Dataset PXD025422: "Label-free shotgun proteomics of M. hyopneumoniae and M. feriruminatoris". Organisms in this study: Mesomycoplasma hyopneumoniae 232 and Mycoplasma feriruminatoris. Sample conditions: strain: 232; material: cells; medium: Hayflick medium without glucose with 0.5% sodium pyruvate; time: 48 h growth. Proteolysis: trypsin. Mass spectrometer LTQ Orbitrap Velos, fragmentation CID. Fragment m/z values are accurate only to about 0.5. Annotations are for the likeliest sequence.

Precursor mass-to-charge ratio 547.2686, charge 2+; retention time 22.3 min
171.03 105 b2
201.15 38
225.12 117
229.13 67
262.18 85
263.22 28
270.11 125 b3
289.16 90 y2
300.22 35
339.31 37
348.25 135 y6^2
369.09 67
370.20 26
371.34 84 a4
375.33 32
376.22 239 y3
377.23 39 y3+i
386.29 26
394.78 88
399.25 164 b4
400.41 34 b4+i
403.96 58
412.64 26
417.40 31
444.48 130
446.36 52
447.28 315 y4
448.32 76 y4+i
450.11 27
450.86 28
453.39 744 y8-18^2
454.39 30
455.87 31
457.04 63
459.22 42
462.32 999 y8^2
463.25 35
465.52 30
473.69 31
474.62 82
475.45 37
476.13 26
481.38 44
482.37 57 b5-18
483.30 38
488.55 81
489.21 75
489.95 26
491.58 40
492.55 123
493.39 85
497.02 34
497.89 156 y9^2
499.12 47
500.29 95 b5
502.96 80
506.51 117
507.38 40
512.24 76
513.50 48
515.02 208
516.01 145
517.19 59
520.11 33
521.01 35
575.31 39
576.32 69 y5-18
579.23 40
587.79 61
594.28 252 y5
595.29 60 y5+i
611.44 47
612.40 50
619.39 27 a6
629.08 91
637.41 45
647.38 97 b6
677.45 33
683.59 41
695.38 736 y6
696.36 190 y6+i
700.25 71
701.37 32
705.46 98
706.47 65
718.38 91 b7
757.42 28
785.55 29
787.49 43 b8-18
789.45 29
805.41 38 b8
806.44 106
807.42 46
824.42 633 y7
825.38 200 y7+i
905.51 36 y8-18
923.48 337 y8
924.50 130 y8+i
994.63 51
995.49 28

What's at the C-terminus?
Arginine, R.

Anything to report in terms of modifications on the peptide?
The answer is yes: oxidation on M6.

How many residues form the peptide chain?
Residue count: 10.

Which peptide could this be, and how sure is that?
VAVETM[+15.9949]ASNR
P(correct): 99%
Other possibilities: none

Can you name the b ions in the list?
b2, b3, b4, b5, b6, b7 and b8.